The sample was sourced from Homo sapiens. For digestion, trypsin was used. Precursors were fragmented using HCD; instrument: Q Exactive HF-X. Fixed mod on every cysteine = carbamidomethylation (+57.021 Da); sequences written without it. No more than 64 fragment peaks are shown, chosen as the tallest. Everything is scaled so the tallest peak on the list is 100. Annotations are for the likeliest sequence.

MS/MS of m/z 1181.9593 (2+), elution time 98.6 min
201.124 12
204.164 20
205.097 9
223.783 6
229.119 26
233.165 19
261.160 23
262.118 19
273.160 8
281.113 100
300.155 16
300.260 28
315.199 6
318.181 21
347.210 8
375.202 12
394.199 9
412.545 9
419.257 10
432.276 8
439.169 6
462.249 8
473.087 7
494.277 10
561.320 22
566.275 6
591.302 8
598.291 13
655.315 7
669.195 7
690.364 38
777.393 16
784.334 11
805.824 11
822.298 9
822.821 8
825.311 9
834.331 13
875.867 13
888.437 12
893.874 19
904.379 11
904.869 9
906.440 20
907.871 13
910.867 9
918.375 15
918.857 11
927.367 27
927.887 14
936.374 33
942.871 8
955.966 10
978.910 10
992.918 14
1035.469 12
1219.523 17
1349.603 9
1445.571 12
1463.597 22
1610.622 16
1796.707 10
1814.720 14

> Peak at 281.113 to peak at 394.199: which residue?
The step is 113.086; leucine or isoleucine (L/I) has residue mass 113.084 and matches it.

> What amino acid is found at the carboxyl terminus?
Aspartate, symbol D.

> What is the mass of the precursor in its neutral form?
The calculation (m/z − 1.00728) × 2 returns 2361.904 Da.

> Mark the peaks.
mz,ion
281.113,y(2)
394.199,y(3)
598.291,y(5)
655.315,y(6)
229.119,b(2)
300.155,b(3)
432.276,b(4)
561.320,b(5)
690.364,b(6)
777.393,b(7)
906.440,b(8)
1035.469,b(9)
784.334,y(7)-H2O
888.437,b(8)-H2O
1219.523,b(11)-H3PO4
1463.597,b(13)-H3PO4
1610.622,b(14)-H3PO4
805.824,b(14)-H3PO4 2+
834.331,b(15)-H3PO4 2+
1814.720,b(16)-H3PO4
907.871,b(16)-H3PO4 2+
936.374,b(17)-H3PO4 2+
992.918,b(18)-H3PO4 2+
201.124,a(2)
204.164,internal AK(+4.03)
205.097,internal GF
233.165,internal LF-CO
261.160,internal LF
262.118,internal GFG
318.181,internal FGL
375.202,internal GFGL
462.249,internal EAK(+4.03)E

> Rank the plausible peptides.
VEAK(+4.03)EESEES(+79.97)DEDM(+15.99)GFGLFD - 99%

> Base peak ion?
Peak m/z 281.113 -> y(2): the last 2 residues (FD), charge 1+.

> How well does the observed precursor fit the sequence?
m/z calculated: 1181.9584. Resulting error: +0.8 ppm.

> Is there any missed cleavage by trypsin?
None were missed.